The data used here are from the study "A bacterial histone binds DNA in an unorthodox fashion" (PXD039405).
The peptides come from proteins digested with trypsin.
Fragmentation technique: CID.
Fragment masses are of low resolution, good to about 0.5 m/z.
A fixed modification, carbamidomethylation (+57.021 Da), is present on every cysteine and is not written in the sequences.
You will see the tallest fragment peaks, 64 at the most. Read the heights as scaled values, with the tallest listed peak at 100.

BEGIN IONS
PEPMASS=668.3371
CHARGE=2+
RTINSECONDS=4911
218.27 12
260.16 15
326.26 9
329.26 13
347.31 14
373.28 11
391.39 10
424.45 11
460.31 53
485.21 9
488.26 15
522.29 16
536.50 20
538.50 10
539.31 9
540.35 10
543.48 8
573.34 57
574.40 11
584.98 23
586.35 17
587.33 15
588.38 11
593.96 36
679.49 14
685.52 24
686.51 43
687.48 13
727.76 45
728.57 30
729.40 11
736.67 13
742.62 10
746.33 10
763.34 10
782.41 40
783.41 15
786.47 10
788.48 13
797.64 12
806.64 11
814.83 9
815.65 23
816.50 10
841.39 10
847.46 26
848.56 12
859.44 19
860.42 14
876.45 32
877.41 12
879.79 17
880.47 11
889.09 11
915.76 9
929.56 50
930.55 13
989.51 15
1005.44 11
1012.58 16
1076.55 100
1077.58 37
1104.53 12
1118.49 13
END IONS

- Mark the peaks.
    218.27 y2+ +AK
  347.31 y3+ +E
  460.31 y4+ +L
  573.34 y5+ +I
  686.51 y6+ +I
  815.65 y7+ +E
  929.56 y8+ +N
  1076.55 y9+ +M[Oxidation]
  260.16 b2+ +MQ
  763.34 b6+
  876.45 b7+ +I
  989.51 b8+ +L
  1118.49 b9+ +E
  593.96 y10-H2O++
  746.33 b6-NH3+
  859.44 b7-NH3+
  574.40 y5+ M+1
  687.48 y6+ M+1
  816.50 y7+ M+1
  877.41 b7+ M+1
  930.55 y8+ M+1
  1077.58 y9+ M+1

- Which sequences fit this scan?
  1. MQM[Oxidation]NEIILEAK: 99%

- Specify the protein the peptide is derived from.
  Oligopeptide ABC transporter, ATP-binding protein (appF, Q6ML32, Bdellovibrio bacteriovorus), residues 1 to 11.